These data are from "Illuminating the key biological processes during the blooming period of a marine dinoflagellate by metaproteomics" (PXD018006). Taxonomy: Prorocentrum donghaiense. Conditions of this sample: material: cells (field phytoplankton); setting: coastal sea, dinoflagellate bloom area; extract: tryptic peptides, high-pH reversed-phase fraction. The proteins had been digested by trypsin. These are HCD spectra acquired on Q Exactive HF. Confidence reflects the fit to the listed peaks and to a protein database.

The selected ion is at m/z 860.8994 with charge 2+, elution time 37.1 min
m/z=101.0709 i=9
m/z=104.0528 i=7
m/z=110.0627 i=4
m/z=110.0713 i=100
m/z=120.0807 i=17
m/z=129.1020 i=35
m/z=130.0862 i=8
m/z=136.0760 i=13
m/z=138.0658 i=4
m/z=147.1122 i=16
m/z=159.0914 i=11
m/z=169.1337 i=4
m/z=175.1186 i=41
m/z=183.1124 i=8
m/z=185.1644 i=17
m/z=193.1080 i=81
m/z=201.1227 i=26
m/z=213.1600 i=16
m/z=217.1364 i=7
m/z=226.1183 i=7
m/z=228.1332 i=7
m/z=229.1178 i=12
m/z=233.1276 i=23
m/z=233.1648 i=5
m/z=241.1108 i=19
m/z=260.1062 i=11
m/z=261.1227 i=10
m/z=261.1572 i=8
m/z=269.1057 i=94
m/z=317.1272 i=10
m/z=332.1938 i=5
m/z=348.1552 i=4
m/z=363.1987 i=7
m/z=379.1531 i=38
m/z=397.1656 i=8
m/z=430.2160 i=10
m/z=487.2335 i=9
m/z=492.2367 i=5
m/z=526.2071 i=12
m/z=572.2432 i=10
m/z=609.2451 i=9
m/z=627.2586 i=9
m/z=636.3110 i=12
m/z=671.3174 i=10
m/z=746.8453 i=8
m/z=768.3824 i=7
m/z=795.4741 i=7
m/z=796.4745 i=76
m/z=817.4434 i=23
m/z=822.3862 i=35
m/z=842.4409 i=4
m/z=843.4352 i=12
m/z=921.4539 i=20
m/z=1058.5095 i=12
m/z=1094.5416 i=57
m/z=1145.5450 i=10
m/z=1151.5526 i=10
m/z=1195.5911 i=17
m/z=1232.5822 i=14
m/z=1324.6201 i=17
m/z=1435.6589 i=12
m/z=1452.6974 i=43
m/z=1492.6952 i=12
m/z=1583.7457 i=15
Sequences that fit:
1. HMQETPTQYIMWR - confident, 99%
Formula: C76H113N21O21S2 | Calculated monoisotopic mass: 1719.7861 Da | Error: -1.1 ppm | Bond coverage: 8 of 12 | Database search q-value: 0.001 | Precursor neutral mass: 1719.784 Da
Fragment annotation:
  101.0709 imm. Q
  104.0528 imm. M
  110.0713 imm. H
  136.0760 imm. Y
  159.0914 imm. W
  175.1186 y1
  241.1108 a2
  260.1062 internal-MQ
  269.1057 b2
  379.1531 b3-H2O
  397.1656 b3
  492.2367 y3
  526.2071 b4
  609.2451 b5-H2O
  627.2586 b5
  768.3824 y5
  1094.5416 y8
  1195.5911 y9
  1324.6201 y10
  1435.6589 y11-NH3
  1452.6974 y11
  1583.7457 y12